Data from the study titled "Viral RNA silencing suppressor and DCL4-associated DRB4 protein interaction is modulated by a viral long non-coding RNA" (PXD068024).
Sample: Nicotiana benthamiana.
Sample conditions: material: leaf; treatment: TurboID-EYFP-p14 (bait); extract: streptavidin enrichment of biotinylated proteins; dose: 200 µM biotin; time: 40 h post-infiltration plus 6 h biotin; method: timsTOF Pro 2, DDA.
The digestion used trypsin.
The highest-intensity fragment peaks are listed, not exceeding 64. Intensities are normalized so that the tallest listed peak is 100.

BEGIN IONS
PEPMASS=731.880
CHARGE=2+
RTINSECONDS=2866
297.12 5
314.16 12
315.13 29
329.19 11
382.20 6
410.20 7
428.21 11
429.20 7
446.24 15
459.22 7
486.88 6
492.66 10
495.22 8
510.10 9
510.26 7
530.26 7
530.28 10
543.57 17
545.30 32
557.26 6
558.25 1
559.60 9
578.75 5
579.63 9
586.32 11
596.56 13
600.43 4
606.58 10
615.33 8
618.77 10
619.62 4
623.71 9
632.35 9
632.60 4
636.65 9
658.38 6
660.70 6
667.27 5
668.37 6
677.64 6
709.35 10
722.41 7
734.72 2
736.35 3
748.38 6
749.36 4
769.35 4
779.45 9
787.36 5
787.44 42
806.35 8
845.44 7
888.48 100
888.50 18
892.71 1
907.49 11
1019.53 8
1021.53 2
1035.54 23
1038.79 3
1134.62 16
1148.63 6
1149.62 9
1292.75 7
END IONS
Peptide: EANLFTEIAEGIR
Reliability: almost certain, 99%
Alternative assignments: none
PTMs: none
Elemental formula: C64H103N17O22
Calculated mass: 1461.7464 Da
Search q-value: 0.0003
Residues whose order the peaks leave open: E1-N3, A9-R13
Explained peaks:
888.48 → y8
787.44 → y7
545.30 → y5
315.13 → b3
1035.54 → y9
446.24 → internal ANLF
428.21 → b4
410.20 → b4-H2O
658.38 → y6
557.26 → b5-H2O
1148.63 → y10
787.36 → b7-H2O
297.12 → b3-H2O
558.25 → b5-NH3